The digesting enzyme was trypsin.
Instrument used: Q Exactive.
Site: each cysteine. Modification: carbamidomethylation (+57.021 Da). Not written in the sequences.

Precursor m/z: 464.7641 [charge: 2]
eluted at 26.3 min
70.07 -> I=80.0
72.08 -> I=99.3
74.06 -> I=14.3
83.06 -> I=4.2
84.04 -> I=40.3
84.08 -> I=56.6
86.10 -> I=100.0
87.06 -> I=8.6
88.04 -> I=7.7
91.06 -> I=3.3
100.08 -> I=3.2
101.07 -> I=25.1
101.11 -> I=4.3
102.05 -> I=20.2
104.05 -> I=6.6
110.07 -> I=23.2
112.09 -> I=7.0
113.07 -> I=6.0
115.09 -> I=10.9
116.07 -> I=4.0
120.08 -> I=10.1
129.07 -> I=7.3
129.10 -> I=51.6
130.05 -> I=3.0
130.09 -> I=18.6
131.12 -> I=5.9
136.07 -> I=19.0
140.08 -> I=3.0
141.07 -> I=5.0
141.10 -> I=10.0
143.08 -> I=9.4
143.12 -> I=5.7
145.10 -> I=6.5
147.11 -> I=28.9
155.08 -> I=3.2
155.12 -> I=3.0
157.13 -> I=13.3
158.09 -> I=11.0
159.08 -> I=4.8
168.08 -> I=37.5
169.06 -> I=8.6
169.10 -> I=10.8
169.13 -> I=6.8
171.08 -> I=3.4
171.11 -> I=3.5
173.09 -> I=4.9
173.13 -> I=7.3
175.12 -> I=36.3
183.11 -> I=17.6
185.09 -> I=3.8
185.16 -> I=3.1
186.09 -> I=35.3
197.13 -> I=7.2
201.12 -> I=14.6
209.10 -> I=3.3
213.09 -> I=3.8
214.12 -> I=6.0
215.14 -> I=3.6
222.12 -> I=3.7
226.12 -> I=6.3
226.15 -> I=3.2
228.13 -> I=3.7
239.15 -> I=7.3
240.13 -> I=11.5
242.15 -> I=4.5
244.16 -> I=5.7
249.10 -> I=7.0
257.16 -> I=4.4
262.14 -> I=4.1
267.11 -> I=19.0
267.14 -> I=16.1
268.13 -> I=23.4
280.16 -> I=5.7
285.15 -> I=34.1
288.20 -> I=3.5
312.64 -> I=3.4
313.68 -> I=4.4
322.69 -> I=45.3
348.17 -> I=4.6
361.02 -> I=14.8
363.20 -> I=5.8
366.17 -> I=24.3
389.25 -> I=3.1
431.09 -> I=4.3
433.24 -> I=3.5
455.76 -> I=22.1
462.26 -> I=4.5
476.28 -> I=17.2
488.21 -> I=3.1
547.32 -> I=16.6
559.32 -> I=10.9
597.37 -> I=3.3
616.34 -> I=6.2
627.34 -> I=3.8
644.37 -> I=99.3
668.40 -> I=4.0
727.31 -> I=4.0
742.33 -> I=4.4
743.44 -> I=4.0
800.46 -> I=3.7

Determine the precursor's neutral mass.
927.514 Da, from (m/z − 1.00728) × 2.

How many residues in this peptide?
9 residues long.

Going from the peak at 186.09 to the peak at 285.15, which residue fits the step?
Subtraction gives 99.06, which matches the residue mass of valine (V) (99.07).

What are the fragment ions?
175.12: y1 +R; 288.20: y2 +L; 389.25: y3 +T; 476.28: y4 +S; 547.32: y5 +A; 644.37: y6 +P; 322.69: y6++; 743.44: y7 +V; 800.46: y8 +G; 186.09: b2 +QG; 285.15: b3 +V; 627.34: y6-NH3; 313.68: y6-H2O++; 168.08: b2-H2O; 169.06: b2-NH3; 267.14: b3-H2O; 268.13: b3-NH3; 101.07: a1; 158.09: a2; 257.16: a3; 455.76: precursor-H2O++; 141.07: AS-H2O internal; 141.10: PA-CO internal; 159.08: AS internal; 169.10: PA internal; 169.13: VP-CO internal; 197.13: VP internal; 215.14: TL internal; 70.07: imm(P); 72.08: imm(V); 74.06: imm(T); 84.04: imm(Q-NH3); 86.10: imm(L/I); 112.09: imm(R-NH3)

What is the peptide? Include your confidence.
QGVPASTLR [0.99]